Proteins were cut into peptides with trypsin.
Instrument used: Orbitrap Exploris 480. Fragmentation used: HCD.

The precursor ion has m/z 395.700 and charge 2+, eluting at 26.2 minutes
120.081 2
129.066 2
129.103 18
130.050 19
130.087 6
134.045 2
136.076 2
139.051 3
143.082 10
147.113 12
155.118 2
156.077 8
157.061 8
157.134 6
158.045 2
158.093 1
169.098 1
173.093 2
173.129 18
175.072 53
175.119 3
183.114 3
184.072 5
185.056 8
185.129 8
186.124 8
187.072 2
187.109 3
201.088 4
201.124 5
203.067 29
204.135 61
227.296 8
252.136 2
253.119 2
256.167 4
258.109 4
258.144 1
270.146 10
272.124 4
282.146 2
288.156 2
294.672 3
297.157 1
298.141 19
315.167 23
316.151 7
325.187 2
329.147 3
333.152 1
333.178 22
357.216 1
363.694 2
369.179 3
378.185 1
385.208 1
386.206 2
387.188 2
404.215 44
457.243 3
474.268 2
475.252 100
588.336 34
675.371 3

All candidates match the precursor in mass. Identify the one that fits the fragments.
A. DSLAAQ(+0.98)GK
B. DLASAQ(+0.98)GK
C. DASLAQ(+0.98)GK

Option: A; peptide: DSLAAQ(+0.98)GK. How many b and y ions match? 11 for A, 6 for B and 7 for C.

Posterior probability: 0.99
Fragment annotation: y5 = 475.252, y2 = 204.135, a2 = 175.072, y4 = 404.215, y6 = 588.336, b2 = 203.067, y3-H2O = 315.167, y3 = 333.178, b3-H2O = 298.141, y1-H2O = 129.103, int SL-CO = 173.129, y1 = 147.113, int AA = 143.082, b2-H2O = 185.056, int LA = 185.129, y2-H2O = 186.124, b3 = 316.151, y1-NH3 = 130.087, int LA-CO = 157.134, int SL = 201.124, int LAA = 256.167, int AAQ(+0.98) = 272.124, int AQ(+0.98) = 201.088, int AQ(+0.98)G = 258.109, int SL-H2O = 183.114, int AAQ(+0.98)G = 329.147, b4-H2O = 369.179, y7 = 675.371, y2-NH3 = 187.109, y6²⁺ = 294.672, int Q(+0.98)G = 187.072, y4-H2O = 386.206, int AQ(+0.98)-CO = 173.093, a3 = 288.156, b4 = 387.188, int LAAQ(+0.98) = 385.208